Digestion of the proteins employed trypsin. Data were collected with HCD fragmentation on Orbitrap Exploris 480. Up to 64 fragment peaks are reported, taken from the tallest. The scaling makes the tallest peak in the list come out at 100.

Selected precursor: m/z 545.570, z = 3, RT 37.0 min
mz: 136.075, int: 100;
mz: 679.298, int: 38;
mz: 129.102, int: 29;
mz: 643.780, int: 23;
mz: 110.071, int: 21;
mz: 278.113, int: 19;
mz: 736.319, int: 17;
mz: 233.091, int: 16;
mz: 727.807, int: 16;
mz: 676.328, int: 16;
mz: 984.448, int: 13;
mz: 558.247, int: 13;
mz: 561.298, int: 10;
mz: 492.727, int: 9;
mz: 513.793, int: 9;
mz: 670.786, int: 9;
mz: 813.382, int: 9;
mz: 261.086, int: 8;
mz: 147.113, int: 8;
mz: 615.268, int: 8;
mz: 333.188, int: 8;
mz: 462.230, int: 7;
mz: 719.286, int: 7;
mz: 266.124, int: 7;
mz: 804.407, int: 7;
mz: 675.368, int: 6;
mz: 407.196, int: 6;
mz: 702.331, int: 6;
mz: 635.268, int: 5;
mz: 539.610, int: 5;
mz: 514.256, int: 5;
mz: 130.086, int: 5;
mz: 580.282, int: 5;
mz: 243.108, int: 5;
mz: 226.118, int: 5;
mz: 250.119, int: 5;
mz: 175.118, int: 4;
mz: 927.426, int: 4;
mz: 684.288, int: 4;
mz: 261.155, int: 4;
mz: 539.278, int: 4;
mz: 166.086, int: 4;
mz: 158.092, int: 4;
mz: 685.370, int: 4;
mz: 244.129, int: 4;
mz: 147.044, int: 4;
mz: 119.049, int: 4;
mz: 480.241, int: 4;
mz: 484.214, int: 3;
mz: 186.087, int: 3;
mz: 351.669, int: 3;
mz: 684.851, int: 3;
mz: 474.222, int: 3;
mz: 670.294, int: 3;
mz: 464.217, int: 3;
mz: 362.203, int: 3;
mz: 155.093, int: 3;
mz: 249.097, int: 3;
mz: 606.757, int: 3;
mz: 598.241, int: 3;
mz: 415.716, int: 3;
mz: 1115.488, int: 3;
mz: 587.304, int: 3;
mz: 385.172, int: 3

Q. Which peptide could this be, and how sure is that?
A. YNAGNMGNHDVETGR
Probability correct: 99%

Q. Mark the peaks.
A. Imm-H 110.071, Imm-Y 136.075, y1-NH3 158.092, y1 175.118, int(NA) 186.087, int(NAG) 243.108, a2 250.119, b2-NH3 261.086, b2 278.113, y3 333.188, y7^2 407.196, y4 462.230, y8^2 464.217, y9-NH3^2 484.214, y9^2 492.727, y10^2 558.247, y5 561.298, y11-NH3^2 606.757, y11^2 615.268, y12-NH3^2 635.268, y12^2 643.780, y13-H2O^2 670.294, y13-NH3^2 670.786, y6 676.328, y13^2 679.298, y14-NH3^2 727.807, y14^2 736.319, y7 813.382, y8 927.426, y9 984.448, y10 1115.488
Likely also present: HQHALDKEAELTNK (3+), giving y1 147.113, y2 261.155, b2 266.124, y3 362.203, b4 474.222, b5 587.304, y6 675.368, b6 702.331, y7 804.407